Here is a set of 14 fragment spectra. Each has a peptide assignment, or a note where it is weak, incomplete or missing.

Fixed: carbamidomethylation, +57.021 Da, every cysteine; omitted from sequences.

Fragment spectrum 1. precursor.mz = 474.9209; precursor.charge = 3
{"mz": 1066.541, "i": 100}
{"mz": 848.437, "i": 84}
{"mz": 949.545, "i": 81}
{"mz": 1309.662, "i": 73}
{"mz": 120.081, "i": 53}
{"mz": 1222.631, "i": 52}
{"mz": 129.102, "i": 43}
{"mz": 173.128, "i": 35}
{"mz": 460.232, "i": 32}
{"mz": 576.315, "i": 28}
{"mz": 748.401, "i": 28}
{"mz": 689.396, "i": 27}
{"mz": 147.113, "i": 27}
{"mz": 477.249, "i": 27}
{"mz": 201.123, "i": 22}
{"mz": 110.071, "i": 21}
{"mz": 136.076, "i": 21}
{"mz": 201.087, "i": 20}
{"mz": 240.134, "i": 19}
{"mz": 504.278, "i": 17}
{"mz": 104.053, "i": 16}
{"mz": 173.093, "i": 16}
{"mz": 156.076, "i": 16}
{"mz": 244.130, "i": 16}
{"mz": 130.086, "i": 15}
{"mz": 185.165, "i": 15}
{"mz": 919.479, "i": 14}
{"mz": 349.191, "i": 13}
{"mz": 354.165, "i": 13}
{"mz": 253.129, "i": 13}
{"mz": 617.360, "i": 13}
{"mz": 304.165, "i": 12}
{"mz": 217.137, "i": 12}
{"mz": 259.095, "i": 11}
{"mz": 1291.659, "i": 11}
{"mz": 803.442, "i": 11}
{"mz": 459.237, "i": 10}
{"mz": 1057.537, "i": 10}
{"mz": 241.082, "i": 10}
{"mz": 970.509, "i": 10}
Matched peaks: 110.071 is Imm-H; 120.081 is Imm-F; 156.076 is y1; 173.128 is a2; 201.123 is b2; 240.134 is b3-H2O; 244.130 is internal SGV; 253.129 is y2; 304.165 is internal GVF; 504.278 is b5; 848.437 is y8; 919.479 is y9; 1066.541 is y10; 1222.631 is y12; 1291.659 is y13-H2O; 1309.662 is y13
Possible sequences:
* LSGVFAPRPSTGPH: 99%

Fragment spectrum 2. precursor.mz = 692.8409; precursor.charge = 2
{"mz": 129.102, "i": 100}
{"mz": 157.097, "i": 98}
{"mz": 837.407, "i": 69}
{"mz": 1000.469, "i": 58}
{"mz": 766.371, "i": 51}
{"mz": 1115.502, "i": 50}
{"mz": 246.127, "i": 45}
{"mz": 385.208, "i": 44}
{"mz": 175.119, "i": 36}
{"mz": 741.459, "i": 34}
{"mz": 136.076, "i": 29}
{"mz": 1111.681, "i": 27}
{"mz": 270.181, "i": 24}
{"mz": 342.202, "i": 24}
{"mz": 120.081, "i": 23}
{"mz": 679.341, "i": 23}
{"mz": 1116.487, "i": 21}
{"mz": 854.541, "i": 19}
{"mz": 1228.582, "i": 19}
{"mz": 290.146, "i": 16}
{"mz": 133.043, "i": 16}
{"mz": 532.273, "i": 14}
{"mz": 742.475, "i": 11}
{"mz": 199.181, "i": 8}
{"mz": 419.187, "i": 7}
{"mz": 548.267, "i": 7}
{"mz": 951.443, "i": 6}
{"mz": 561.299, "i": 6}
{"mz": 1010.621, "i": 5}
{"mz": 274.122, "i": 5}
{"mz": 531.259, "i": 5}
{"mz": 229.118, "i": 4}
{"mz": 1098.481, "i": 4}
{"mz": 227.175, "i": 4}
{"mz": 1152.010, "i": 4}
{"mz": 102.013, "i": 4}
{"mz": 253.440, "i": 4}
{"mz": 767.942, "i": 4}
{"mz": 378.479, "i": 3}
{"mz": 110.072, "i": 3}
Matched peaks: 120.081 is Imm-F; 129.102 is a1; 136.076 is Imm-Y; 157.097 is b1; 175.119 is y1; 229.118 is internal LD; 270.181 is b2; 290.146 is y2; 385.208 is b3; 419.187 is y3; 532.273 is y4; 548.267 is b4; 679.341 is y5; 766.371 is y6; 837.407 is y7; 1000.469 is y8; 1098.481 is y9-NH3; 1115.502 is y9; 1228.582 is y10
Possible sequences:
* [+43.0058]-LLDYASFLEDR: 85%
* something else: 15%

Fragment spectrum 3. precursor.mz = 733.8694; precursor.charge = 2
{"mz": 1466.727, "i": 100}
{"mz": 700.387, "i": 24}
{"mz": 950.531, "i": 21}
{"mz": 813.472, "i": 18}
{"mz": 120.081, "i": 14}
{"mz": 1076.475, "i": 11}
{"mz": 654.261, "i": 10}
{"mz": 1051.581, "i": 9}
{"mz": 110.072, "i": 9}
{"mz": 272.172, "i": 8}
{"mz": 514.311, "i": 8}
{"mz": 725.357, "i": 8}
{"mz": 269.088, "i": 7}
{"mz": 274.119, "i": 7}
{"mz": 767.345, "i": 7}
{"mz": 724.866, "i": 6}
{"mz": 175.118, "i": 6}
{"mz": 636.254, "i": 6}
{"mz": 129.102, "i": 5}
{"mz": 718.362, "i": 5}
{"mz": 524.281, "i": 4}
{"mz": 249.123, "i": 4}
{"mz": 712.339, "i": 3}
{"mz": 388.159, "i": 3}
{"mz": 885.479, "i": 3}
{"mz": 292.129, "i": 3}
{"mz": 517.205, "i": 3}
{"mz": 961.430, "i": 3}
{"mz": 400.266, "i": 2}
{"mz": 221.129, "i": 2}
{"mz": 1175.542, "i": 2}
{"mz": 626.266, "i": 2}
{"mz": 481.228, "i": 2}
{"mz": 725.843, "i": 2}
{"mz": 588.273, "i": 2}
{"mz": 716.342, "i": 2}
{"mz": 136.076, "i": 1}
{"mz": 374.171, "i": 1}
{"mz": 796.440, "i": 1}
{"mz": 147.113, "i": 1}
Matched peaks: 110.072 is Imm-H; 120.081 is Imm-F; 175.118 is y1; 221.129 is internal FT-CO; 249.123 is internal FT; 269.088 is b3; 272.172 is y2; 400.266 is y3; 514.311 is y4; 517.205 is b5; 626.266 is a6; 636.254 is b6-H2O; 654.261 is b6; 700.387 is y5; 724.866 is prec-H2O(2+); 725.357 is prec-NH3(2+); 767.345 is b7; 796.440 is y6-NH3; 813.472 is y6; 950.531 is y7; 1051.581 is y8; 1466.727 is prec
Possible sequences:
* N[-17.0265]NGFTHLWNKPR: 40%
* NN[-17.0265]GFTHLWNKPR: 35%
* something else: 25%

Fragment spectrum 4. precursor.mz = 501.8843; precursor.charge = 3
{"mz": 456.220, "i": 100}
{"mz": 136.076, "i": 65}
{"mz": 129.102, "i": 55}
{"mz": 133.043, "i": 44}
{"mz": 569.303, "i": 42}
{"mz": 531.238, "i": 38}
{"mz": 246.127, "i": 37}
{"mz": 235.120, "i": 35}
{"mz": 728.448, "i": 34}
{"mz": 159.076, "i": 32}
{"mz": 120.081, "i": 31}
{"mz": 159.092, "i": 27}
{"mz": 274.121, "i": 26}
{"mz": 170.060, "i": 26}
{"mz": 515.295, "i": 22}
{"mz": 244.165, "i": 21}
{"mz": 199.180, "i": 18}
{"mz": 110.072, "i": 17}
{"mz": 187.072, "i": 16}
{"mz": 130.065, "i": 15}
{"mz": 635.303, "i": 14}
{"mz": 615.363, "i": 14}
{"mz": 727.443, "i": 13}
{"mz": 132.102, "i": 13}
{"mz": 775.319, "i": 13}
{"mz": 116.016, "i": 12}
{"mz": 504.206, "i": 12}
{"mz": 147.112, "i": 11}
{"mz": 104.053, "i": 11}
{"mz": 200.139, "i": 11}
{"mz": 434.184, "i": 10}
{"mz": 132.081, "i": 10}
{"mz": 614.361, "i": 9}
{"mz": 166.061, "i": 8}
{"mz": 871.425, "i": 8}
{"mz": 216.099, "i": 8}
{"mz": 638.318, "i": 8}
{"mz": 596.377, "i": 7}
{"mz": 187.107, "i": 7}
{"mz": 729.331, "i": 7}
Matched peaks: 104.053 is Imm-M; 110.072 is Imm-H; 120.081 is Imm-F; 133.043 is Imm-C(cam); 434.184 is y3; 456.220 is b4; 531.238 is y4; 569.303 is b5; 729.331 is b6
Possible sequences:
* RPSDICEDPHMF: 90%

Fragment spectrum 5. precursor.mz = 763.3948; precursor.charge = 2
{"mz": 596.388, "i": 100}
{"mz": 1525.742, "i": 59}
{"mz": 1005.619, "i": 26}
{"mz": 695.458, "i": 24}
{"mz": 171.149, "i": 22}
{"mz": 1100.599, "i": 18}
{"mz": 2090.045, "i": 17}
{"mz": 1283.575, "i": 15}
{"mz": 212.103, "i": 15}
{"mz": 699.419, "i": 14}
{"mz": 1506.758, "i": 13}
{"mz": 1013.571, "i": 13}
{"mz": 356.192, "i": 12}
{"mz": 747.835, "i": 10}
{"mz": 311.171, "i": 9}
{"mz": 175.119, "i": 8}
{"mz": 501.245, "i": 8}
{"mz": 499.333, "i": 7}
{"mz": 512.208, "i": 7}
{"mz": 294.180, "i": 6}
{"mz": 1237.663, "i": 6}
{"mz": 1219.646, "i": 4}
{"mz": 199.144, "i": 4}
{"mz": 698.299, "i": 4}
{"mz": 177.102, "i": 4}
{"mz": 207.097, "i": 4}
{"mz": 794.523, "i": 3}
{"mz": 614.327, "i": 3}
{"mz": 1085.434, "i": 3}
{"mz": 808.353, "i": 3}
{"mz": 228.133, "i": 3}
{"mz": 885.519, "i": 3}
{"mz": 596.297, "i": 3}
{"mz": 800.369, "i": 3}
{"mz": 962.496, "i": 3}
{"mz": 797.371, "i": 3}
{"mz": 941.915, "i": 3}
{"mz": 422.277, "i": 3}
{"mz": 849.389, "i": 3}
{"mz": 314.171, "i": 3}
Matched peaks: 175.119 is y1; 512.208 is b5; 699.419 is y6; 808.353 is b9-H2O; 885.519 is y8; 1013.571 is y10; 1100.599 is y11; 1219.646 is y12-H2O; 1237.663 is y12
Possible sequences:
* GTEHSGASVPSILNR via the M+1 peak: 90%

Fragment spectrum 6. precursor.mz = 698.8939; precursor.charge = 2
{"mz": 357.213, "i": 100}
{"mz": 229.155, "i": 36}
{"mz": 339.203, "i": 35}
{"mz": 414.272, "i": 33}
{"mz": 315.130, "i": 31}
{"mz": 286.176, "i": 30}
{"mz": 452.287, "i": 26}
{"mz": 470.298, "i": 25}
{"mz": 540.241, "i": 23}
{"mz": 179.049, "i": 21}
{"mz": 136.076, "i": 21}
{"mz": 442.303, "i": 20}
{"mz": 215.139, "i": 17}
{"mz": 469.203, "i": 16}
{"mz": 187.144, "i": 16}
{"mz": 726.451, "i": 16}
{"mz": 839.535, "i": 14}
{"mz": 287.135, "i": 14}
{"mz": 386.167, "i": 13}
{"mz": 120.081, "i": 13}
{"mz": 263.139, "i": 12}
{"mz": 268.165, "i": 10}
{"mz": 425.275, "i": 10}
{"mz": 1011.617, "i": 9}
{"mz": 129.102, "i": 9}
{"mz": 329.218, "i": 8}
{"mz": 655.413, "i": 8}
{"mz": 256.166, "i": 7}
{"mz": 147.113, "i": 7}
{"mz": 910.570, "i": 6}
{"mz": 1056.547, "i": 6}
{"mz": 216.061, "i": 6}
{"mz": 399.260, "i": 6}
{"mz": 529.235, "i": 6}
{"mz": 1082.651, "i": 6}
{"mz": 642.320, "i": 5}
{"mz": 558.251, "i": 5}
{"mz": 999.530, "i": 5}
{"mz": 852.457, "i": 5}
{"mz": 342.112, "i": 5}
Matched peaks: 129.102 is y1-H2O; 147.113 is y1; 216.061 is b2; 229.155 is y2-NH3; 256.166 is internal AIA; 268.165 is internal PAV; 286.176 is internal TAI; 287.135 is a3; 315.130 is b3; 339.203 is internal LQP; 357.213 is internal ATAI; 386.167 is b4; 414.272 is y4; 469.203 is b5-H2O; 540.241 is b6-H2O; 558.251 is b6; 655.413 is y6; 726.451 is y7; 839.535 is y8; 910.570 is y9; 1011.617 is y10; 1082.651 is y11
Possible sequences:
* [+43.0058]-GDVATAIALQPAVK: 85%
* something else: 15%

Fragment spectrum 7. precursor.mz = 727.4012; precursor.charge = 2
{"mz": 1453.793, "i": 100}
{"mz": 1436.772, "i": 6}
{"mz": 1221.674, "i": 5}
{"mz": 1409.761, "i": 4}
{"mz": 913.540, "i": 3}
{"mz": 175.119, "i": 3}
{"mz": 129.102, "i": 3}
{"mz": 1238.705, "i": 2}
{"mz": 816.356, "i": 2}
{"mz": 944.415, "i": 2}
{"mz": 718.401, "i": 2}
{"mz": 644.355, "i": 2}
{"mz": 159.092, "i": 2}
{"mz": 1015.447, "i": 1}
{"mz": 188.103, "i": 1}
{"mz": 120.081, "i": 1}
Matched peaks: 175.119 is y1; 188.103 is a2; 644.355 is y5; 718.401 is prec-H2O(2+); 913.540 is y7; 1221.674 is y10-NH3; 1238.705 is y10; 1453.793 is prec
Possible sequences:
* NTPVELRPMQIR: 90%

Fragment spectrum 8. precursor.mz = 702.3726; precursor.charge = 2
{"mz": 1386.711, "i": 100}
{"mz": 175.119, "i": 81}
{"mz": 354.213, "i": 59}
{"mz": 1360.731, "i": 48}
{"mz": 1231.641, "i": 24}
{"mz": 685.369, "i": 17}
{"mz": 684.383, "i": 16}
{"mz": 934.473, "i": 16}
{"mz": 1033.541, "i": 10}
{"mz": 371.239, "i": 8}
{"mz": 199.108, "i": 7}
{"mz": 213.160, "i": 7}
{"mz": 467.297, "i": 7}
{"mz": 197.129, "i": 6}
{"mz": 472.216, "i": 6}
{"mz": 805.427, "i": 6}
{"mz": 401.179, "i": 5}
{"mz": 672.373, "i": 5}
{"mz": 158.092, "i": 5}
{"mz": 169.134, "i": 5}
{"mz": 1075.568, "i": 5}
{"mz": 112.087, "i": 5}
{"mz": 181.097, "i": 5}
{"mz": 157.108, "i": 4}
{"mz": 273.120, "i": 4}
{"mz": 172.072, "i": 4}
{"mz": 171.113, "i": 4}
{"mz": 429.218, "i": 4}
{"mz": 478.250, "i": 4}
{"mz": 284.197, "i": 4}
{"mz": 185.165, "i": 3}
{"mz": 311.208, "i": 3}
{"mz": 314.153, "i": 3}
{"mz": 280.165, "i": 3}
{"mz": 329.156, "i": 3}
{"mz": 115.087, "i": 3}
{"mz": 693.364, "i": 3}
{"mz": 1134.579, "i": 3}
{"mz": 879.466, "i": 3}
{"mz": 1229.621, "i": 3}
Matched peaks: none made
Possible sequences: no confident match

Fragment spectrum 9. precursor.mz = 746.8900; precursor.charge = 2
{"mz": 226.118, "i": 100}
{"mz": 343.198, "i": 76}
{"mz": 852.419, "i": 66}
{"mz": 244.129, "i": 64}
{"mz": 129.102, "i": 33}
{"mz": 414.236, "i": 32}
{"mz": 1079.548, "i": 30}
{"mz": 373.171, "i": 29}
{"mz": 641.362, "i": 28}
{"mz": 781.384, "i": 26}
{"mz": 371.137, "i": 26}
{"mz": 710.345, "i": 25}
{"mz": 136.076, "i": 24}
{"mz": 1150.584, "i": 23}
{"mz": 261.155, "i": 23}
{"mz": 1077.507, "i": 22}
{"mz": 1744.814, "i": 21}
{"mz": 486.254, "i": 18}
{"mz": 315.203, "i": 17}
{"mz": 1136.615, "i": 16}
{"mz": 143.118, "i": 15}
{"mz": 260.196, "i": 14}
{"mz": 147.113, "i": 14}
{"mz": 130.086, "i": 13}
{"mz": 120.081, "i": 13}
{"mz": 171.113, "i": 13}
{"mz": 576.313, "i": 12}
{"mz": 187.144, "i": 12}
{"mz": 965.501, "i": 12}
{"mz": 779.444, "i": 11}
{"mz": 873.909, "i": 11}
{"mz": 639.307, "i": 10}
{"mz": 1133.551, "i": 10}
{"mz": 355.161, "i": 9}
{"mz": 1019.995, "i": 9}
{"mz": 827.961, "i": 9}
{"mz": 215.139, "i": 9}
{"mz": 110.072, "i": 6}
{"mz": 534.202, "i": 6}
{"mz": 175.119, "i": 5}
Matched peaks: 129.102 is y1-H2O; 130.086 is y1-NH3; 136.076 is Imm-Y; 143.118 is internal VA-CO; 147.113 is y1; 171.113 is internal VA; 226.118 is b2-H2O; 244.129 is b2; 315.203 is a3; 343.198 is b3; 414.236 is b4; 639.307 is y5; 641.362 is b6; 710.345 is y6; 781.384 is y7; 852.419 is y8; 965.501 is y9; 1079.548 is y10; 1133.551 is y11-NH3; 1150.584 is y11
Possible sequences:
* [+43.0058]-SLVANLAAANNYTK: 90%

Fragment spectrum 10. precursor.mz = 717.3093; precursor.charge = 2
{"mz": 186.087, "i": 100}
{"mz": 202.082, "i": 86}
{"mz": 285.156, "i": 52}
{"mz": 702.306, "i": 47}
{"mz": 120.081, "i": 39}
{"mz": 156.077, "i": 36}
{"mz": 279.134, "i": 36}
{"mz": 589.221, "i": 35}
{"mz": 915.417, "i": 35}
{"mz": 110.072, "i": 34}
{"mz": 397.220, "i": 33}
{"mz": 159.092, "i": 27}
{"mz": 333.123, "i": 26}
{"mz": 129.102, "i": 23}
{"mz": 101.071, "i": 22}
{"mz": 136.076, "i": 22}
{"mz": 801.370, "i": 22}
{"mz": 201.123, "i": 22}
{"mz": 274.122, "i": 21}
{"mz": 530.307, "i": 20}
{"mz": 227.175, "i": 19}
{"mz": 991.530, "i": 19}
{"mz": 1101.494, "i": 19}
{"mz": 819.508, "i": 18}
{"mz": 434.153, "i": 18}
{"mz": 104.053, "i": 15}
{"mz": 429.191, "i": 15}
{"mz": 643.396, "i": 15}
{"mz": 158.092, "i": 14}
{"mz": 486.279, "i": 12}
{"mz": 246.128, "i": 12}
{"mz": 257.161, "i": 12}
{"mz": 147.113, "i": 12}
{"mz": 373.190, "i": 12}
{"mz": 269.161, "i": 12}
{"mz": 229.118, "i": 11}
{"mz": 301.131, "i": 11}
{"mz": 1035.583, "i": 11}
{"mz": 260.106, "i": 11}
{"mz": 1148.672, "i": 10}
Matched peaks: 104.053 is Imm-M; 110.072 is Imm-H; 156.077 is y1; 159.092 is Imm-W; 202.082 is b2; 246.128 is internal IC-CO; 269.161 is y2; 274.122 is internal IC; 301.131 is internal WN; 333.123 is b3; 373.190 is internal VIC; 429.191 is y3; 434.153 is internal ICC; 589.221 is y4; 702.306 is y5; 801.370 is y6; 915.417 is y7; 1101.494 is y8
Possible sequences:
* SNMWNVICCIH: 99%

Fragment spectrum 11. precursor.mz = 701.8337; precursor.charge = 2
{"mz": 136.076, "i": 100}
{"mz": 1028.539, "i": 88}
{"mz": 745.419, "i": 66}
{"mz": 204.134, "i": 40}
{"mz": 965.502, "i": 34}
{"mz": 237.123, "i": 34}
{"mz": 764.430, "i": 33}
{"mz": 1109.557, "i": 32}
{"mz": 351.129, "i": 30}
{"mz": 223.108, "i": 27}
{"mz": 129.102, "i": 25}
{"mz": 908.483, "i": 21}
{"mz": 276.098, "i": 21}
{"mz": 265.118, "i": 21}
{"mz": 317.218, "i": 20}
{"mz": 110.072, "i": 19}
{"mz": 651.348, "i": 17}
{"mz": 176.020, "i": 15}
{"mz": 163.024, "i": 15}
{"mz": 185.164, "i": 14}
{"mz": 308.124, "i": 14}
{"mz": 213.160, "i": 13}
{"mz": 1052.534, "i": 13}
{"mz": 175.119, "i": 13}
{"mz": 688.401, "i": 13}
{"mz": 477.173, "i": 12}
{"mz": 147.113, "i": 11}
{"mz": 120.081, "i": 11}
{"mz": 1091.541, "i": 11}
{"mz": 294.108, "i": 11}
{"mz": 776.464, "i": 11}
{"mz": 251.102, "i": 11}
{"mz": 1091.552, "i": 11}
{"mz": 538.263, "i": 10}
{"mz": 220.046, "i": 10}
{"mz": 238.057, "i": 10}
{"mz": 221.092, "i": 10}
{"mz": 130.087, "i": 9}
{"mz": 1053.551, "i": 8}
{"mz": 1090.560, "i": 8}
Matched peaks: 129.102 is y1-H2O; 130.087 is y1-NH3; 136.076 is Imm-Y; 147.113 is y1; 204.134 is y2; 221.092 is internal YG; 276.098 is b2-H2O; 294.108 is b2; 308.124 is internal YGS; 317.218 is y3; 351.129 is b3; 477.173 is b5-H2O; 688.401 is y7; 745.419 is y8; 908.483 is y9; 965.502 is y10; 1052.534 is y11; 1091.552 is y12-H2O; 1109.557 is y12
Possible sequences:
* [+43.0058]-SYGSGYGGNSLLGK: 85%
* something else: 15%

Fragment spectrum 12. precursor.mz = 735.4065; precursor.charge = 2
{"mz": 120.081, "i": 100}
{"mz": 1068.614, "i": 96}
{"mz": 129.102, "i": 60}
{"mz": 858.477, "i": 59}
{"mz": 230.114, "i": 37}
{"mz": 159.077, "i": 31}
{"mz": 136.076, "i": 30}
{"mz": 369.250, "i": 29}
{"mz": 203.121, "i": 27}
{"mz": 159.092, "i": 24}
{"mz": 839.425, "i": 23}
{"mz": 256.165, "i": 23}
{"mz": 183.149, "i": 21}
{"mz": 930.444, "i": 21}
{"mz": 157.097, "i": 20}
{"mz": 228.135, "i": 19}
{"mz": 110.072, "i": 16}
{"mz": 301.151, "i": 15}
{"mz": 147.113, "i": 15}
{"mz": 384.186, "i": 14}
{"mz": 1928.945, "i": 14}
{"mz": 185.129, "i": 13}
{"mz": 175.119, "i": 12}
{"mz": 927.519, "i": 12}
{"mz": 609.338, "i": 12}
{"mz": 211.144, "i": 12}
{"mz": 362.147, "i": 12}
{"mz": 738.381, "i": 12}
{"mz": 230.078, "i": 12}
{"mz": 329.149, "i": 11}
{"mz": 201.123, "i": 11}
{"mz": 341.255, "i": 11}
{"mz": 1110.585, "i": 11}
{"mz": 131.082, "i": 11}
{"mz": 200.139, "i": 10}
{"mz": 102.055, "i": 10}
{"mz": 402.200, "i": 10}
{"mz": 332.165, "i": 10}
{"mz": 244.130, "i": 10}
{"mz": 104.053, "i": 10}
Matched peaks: 102.055 is Imm-E; 104.053 is Imm-M; 129.102 is y1-H2O; 131.082 is a2; 147.113 is y1; 159.077 is b2; 200.139 is y2-H2O; 201.123 is y2-NH3; 230.114 is b3; 244.130 is internal AAT; 301.151 is b4; 332.165 is y3-NH3; 384.186 is b5-H2O; 402.200 is b5; 858.477 is y8; 1068.614 is y10
Possible sequences:
* SAAATPIPLVEAMAK: 90%

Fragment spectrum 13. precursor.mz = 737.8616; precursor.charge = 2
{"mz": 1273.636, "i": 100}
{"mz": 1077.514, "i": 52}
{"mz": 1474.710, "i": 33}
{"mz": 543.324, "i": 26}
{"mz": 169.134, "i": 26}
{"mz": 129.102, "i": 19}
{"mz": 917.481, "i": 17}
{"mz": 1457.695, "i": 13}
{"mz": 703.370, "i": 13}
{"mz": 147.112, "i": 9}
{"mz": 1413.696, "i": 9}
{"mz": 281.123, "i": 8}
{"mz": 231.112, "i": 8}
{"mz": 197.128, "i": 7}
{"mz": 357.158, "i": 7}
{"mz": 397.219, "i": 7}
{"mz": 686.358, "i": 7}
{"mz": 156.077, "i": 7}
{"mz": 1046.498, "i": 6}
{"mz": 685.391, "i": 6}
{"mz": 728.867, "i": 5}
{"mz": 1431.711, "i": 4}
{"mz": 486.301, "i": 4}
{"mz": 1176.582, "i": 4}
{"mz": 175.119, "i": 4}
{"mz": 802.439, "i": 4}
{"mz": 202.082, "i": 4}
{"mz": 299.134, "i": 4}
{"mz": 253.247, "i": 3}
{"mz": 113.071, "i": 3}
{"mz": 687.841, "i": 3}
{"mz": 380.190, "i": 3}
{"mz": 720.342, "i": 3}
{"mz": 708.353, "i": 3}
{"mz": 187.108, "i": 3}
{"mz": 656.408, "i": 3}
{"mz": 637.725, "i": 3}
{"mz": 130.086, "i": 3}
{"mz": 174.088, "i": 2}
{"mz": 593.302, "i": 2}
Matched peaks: 129.102 is y1-H2O; 130.086 is y1-NH3; 147.112 is y1; 169.134 is internal PV-CO; 174.088 is a2; 197.128 is internal PV; 202.082 is b2; 281.123 is b3-H2O; 299.134 is b3; 357.158 is internal PVC; 380.190 is b4-H2O; 397.219 is internal GPNK; 486.301 is y4; 543.324 is y5; 656.408 is y6; 687.841 is y12(2+); 917.481 is y8; 1077.514 is y9; 1176.582 is y10; 1273.636 is y11; 1474.710 is prec
Possible sequences:
* [+43.0058]-GTPVCTCIGPNKK: 85%
* something else: 15%

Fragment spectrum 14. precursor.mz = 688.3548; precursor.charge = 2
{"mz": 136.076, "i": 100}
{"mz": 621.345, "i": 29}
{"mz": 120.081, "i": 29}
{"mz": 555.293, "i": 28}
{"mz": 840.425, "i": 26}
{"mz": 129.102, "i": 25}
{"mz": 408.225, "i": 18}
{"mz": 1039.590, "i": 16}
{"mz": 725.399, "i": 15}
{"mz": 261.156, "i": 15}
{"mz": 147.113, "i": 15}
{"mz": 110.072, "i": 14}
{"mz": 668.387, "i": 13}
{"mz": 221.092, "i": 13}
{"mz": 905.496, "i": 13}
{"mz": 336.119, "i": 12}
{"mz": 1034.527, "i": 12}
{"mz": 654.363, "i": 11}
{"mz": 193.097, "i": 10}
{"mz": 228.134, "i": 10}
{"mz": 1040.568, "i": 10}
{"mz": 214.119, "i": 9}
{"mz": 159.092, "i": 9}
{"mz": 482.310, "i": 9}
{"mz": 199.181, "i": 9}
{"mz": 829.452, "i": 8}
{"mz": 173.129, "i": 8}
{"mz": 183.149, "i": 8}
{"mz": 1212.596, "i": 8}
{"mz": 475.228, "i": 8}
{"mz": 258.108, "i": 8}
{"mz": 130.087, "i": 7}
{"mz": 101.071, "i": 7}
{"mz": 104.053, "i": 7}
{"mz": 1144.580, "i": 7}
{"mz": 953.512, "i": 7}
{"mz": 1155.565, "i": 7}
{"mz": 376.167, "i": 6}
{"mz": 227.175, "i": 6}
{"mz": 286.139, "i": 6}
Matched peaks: 101.071 is Imm-Q; 104.053 is Imm-M; 120.081 is Imm-F; 129.102 is y1-H2O; 130.087 is y1-NH3; 147.113 is y1; 214.119 is b2; 228.134 is internal GAV; 376.167 is internal PMF; 621.345 is y5; 905.496 is y9; 1034.527 is y10; 1144.580 is y11-H2O
Possible sequences:
* [+43.0058]-AVQEGGAVPMFVK: 35%
* something else: 65%

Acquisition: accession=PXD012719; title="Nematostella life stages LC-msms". Organism of origin: Nematostella vectensis. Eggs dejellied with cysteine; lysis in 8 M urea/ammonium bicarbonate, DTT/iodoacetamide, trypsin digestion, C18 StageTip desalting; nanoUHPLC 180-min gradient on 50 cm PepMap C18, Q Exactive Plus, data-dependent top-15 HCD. Digestion enzyme: trypsin. Fragment m/z values are singly charged equivalents where a charge could be assigned, and as recorded otherwise.